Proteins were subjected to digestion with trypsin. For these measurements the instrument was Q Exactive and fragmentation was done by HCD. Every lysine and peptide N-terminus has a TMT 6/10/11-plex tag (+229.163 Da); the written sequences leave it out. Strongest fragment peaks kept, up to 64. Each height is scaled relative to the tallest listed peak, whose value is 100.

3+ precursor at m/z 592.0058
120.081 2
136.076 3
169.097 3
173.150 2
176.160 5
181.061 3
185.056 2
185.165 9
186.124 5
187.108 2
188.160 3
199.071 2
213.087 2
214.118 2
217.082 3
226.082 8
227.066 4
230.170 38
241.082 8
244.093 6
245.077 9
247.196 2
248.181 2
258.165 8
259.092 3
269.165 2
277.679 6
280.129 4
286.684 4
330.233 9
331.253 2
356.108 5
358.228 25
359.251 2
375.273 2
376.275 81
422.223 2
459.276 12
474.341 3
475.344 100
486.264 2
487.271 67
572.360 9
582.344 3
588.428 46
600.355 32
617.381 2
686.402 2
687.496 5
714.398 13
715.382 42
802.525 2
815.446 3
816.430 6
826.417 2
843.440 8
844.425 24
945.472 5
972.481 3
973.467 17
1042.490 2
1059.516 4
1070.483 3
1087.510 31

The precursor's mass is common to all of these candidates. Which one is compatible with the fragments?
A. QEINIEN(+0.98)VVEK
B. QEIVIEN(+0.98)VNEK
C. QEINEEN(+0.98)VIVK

Option C. Matched b and y fragment ions: 5 for A, 4 for B and 12 for C.

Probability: 0.85
Could also be: QEIN(+0.98)EENVIVK (prob. 0.15)
Peaks accounted for for the first candidate: 475.344 y_2; 376.275 y_1; 487.271 b_2; 588.428 y_3; 230.170 intact tag; 600.355 b_3; 1087.510 b_7; 358.228 b_1; 714.398 b_4; 459.276 a_2; 245.077 internal-EN(+0.98); 572.360 a_3; 330.233 a_1; 226.082 internal-NE-H2O; 241.082 internal-EE-H2O; 843.440 b_5; 244.093 internal-NE; 687.496 y_4; 227.066 internal-EN(+0.98)-H2O; 1059.516 a_7; 217.082 internal-EN(+0.98)-CO; 1070.483 b_7-NH3; 259.092 internal-EE; 972.481 b_6; 815.446 a_5; 582.344 b_3-H2O; 686.402 a_4; 802.525 y_5; 826.417 b_5-NH3; 359.251 y_1-NH3